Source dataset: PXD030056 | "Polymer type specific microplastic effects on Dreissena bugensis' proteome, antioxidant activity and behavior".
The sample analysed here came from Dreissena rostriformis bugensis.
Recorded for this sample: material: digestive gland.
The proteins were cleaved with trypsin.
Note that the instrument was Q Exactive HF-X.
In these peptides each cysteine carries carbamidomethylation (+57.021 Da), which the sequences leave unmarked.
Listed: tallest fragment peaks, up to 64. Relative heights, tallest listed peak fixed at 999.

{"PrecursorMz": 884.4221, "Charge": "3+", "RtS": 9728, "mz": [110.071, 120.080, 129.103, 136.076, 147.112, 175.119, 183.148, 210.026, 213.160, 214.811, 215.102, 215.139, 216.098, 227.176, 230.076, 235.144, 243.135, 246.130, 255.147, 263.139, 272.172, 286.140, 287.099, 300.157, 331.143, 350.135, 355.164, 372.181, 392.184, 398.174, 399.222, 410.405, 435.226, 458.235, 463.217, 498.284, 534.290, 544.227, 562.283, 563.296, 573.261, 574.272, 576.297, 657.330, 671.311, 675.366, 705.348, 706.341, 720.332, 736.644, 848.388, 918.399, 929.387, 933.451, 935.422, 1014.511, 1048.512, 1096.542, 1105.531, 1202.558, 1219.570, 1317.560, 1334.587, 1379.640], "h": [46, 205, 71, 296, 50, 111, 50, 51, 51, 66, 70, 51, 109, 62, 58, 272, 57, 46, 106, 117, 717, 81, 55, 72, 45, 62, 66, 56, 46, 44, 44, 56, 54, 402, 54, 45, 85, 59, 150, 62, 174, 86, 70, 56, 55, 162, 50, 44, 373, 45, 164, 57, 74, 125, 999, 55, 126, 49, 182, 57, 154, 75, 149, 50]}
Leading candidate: VYEGLIEEVDAVDNGISQFDGEPR
Match confidence: confident
Molecular formula: C115H175N29O43 | Calculated mass: 2650.2399 Da | Precursor error: +1.7 ppm | Explained intensity: 80% | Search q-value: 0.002 | Protein match: Uncharacterized protein (DPMN_000786, A0A9D4MHB6) | Location: 49-72 | Observed mass: 2650.244 Da
Ion assignments:
  175.119 y1
  272.172 y2
  458.235 y4
  573.261 y5
  720.332 y6
  848.388 y7
  935.422 y8
  1048.512 y9
  1105.531 y10
  1219.570 y11
  1334.587 y12
  263.139 b2
  392.184 b3
  562.283 b5
  675.366 b6
  933.451 b8
  255.147 y2-17
  918.399 y8-17
  1202.558 y11-17
  1317.560 y12-17
  1014.511 b9-18
  235.144 a2
  534.290 a5
  215.102 VD internal
  215.139 IE-28 internal
  216.098 SQ internal
  227.176 LI internal
  230.076 DN internal
  243.135 IE internal
  286.140 VDA internal
  287.099 DNG internal
  300.157 EGL internal
  350.135 YEG internal
  463.217 YEGL internal
  120.080 imm F
  136.076 imm Y